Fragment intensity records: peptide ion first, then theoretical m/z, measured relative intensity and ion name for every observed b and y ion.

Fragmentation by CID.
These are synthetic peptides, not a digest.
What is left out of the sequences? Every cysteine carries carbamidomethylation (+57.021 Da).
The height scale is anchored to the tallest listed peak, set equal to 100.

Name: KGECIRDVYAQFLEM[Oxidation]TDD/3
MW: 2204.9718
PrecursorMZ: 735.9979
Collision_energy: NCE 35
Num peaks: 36
238.102 1 b(4) 2+
249.072 4 y(2)
315.166 1 b(3)
350.119 4 y(3)
372.695 1 b(6) 2+
430.208 2 b(7) 2+
475.197 5 b(4)
497.155 9 y(4)
561.274 10 b(9) 2+
588.281 2 b(5)
596.793 11 b(10) 2+
626.197 15 y(5)
660.822 52 b(11) 2+
734.356 1 b(12) 2+
739.281 1 y(6)
744.382 6 b(6)
790.898 100 b(13) 2+
855.419 74 b(14) 2+
859.409 2 b(7)
866.398 1 y(14) 2+
886.350 11 y(7)
928.937 47 b(15) 2+
946.414 1 y(15) 2+
958.477 2 b(8)
979.461 37 b(16) 2+
1010.935 1 y(16) 2+
1014.408 3 y(8)
1036.974 11 b(17) 2+
1039.446 4 y(17) 2+
1085.446 3 y(9)
1121.541 1 b(9)
1192.578 1 b(10)
1248.509 1 y(10)
1347.577 1 y(11)
1462.604 1 y(12)
1618.705 1 y(13)

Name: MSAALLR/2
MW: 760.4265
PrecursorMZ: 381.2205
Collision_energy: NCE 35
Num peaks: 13
175.119 4 y(1)
219.080 43 b(2)
272.184 16 y(5) 2+
288.203 11 y(2)
290.117 8 b(3)
315.700 1 y(6) 2+
361.154 9 b(4)
401.287 19 y(3)
472.324 28 y(4)
474.238 5 b(5)
543.361 100 y(5)
587.322 3 b(6)
630.393 70 y(6)

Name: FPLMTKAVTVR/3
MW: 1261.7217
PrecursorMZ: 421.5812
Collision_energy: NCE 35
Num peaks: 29
137.597 1 y(2) 2+
175.119 7 y(1)
188.121 1 y(3) 2+
237.655 3 y(4) 2+
245.128 17 b(2)
273.174 4 y(5) 2+
274.187 5 y(2)
337.221 5 y(6) 2+
358.213 8 b(3)
359.701 6 b(6) 2+
375.235 35 y(3)
387.745 16 y(7) 2+
395.220 7 b(7) 2+
444.754 9 b(8) 2+
453.265 26 y(8) 2+
474.303 25 y(4)
489.253 5 b(4)
495.278 3 b(9) 2+
509.808 100 y(9) 2+
545.341 25 y(5)
558.334 92 y(10) 2+
590.301 5 b(5)
673.436 3 y(6)
718.396 8 b(6)
774.483 3 y(7)
789.433 2 b(7)
888.501 1 b(8)
905.524 1 y(8)
1018.608 1 y(9)

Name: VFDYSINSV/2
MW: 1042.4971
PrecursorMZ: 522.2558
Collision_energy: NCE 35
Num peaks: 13
205.118 17 y(2)
247.144 9 b(2)
319.161 41 y(3)
362.171 21 b(3)
432.245 16 y(4)
525.234 1 b(4)
612.266 14 b(5)
682.341 10 y(6)
725.350 59 b(6)
797.368 67 y(7)
839.393 18 b(7)
926.425 100 b(8)
944.436 2 y(8)

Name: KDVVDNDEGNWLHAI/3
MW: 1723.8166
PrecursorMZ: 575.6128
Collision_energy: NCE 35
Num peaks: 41
172.102 1 b(3) 2+
203.139 3 y(2)
227.145 1 y(4) 2+
244.129 3 b(2)
279.150 1 b(5) 2+
320.184 13 y(5) 2+
336.172 1 b(6) 2+
340.198 32 y(3)
343.198 8 b(3)
377.206 8 y(6) 2+
393.685 9 b(7) 2+
405.716 15 y(7) 2+
442.266 26 b(4)
453.282 87 y(4)
458.206 23 b(8) 2+
470.238 8 y(8) 2+
486.717 6 b(9) 2+
527.751 7 y(9) 2+
543.739 38 b(10) 2+
557.293 16 b(5)
584.773 1 y(10) 2+
636.778 100 b(11) 2+
639.361 46 y(5)
642.286 15 y(11) 2+
671.336 9 b(6)
691.820 4 y(12) 2+
693.320 30 b(12) 2+
741.355 3 y(13) 2+
753.404 21 y(6)
761.850 19 b(13) 2+
786.363 23 b(7)
797.368 46 b(14) 2+
798.868 11 y(14) 2+
810.426 46 y(7)
915.405 16 b(8)
939.468 5 y(8)
972.427 6 b(9)
1054.495 1 y(9)
1086.470 9 b(10)
1168.538 1 y(10)
1272.549 1 b(11)

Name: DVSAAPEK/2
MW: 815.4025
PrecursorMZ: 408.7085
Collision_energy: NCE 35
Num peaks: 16
147.113 1 y(1)
215.103 38 b(2)
258.145 1 y(5) 2+
276.155 1 y(2)
301.661 1 y(6) 2+
302.135 5 b(3)
351.195 1 y(7) 2+
373.172 6 b(4)
373.208 6 y(3)
444.209 9 b(5)
444.245 9 y(4)
515.282 6 y(5)
541.262 1 b(6)
602.314 100 y(6)
670.304 1 b(7)
701.383 1 y(7)

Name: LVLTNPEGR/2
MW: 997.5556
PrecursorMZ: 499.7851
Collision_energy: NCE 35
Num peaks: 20
175.119 1 y(1)
213.160 33 b(2)
229.622 1 y(4) 2+
232.140 3 y(2)
286.643 1 y(5) 2+
326.244 11 b(3)
337.167 1 y(6) 2+
361.183 1 y(3)
393.709 41 y(7) 2+
427.292 10 b(4)
443.243 2 y(8) 2+
458.236 47 y(4)
541.334 18 b(5)
572.279 23 y(5)
638.387 1 b(6)
673.326 37 y(6)
767.430 2 b(7)
786.410 100 y(7)
824.451 1 b(8)
885.479 1 y(8)

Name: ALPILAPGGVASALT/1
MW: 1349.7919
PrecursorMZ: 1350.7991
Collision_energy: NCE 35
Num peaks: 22
391.219 1 y(4)
395.265 1 b(4)
462.256 1 y(5)
508.349 1 b(5)
561.324 1 y(6)
579.386 6 b(6)
618.346 1 y(7)
675.367 1 y(8)
676.439 1 b(7)
733.461 1 b(8)
772.420 100 y(9)
790.482 4 b(9)
843.457 23 y(10)
889.551 19 b(10)
956.541 11 y(11)
960.588 14 b(11)
1047.620 27 b(12)
1069.625 1 y(12)
1118.657 54 b(13)
1166.678 62 y(13)
1231.741 94 b(14)
1279.762 1 y(14)

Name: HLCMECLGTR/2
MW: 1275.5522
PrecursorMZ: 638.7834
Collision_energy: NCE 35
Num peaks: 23
251.150 37 b(2)
276.167 3 y(2)
303.655 2 y(5) 2+
333.188 3 y(3)
336.136 2 b(5) 2+
368.176 2 y(6) 2+
411.181 5 b(3)
416.151 1 b(6) 2+
446.272 9 y(4)
513.712 4 y(8) 2+
542.221 6 b(4)
551.728 3 b(9) 2+
570.254 7 y(9) 2+
606.303 49 y(5)
671.264 6 b(5)
735.345 10 y(6)
831.295 5 b(6)
866.386 21 y(7)
944.379 6 b(7)
1001.400 3 b(8)
1026.417 100 y(8)
1102.448 4 b(9)
1139.501 21 y(9)